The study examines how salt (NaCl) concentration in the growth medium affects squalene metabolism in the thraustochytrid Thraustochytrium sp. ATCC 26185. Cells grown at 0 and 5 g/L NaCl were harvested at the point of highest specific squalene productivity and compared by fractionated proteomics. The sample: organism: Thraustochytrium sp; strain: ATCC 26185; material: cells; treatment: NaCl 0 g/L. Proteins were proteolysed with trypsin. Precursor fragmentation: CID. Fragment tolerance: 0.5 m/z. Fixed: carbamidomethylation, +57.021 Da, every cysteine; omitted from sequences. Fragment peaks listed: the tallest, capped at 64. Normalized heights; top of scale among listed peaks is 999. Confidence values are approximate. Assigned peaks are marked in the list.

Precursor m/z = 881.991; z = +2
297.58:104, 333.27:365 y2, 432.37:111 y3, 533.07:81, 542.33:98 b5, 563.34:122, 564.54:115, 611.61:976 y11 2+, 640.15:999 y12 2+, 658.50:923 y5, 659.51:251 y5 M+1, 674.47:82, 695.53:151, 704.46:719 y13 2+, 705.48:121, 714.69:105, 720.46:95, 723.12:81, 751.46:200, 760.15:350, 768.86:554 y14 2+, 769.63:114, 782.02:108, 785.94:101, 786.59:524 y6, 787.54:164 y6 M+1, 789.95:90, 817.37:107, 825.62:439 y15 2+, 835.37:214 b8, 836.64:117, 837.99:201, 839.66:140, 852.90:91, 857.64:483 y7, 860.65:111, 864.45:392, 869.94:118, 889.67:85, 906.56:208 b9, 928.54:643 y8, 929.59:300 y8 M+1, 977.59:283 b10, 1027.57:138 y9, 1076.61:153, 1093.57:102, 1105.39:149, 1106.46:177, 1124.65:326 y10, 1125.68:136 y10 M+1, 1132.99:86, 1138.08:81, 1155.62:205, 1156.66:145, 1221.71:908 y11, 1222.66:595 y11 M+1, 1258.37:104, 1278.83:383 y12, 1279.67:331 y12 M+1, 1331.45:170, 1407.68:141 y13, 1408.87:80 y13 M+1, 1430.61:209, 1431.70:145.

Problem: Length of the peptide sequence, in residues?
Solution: 16 residues long.

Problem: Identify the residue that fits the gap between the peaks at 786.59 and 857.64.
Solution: The step is 71.05; alanine (A) has residue mass 71.04 and matches it.

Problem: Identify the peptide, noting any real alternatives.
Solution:
1. ILEEGPPVAAKPEVWK 99%

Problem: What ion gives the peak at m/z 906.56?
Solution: You are looking at b9 at m/z 906.56, which corresponds to the first 9 residues (ILEEGPPVA), charge 1+.

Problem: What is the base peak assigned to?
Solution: It is y12 2+ at m/z 640.15: the last 12 residues (GPPVAAKPEVWK), charge 2+.

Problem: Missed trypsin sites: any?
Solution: No missed cleavages.